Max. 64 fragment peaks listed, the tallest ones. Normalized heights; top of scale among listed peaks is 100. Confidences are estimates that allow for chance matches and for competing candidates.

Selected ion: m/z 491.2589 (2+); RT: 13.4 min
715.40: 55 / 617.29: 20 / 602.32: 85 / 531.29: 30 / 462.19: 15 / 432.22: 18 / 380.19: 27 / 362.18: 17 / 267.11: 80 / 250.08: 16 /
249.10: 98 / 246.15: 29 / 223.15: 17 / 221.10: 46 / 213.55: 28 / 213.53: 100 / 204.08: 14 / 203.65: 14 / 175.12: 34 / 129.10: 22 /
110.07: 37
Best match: EHIAVGEAR
P(correct): 0.99
Precursor mass error: -0.7 ppm | Bond coverage: 6 of 8 | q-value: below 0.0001 | Protein: Small ribosomal subunit protein uS2 (rpsB, P9WH39) | Organism: Mycobacterium tuberculosis | Neutral mass: 980.503 Da | Order not shown by the fragments: E1-H2, G6-E7
Ions assigned:
249.10 → b2-H2O
602.32 → y6
267.11 → b2
715.40 → y7
110.07 → immonium H
175.12 → y1
531.29 → y5
246.15 → y2
380.19 → b3
432.22 → y4
362.18 → b3-H2O

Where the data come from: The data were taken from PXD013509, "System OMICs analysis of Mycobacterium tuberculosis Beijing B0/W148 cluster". Species of origin: Mycobacterium tuberculosis. The sample: material: cells; medium: Middlebrook 7H9 with OADC; extract: whole-cell lysate, in-gel trypsin digest. The proteins had been digested by trypsin. Recorded on Q Exactive.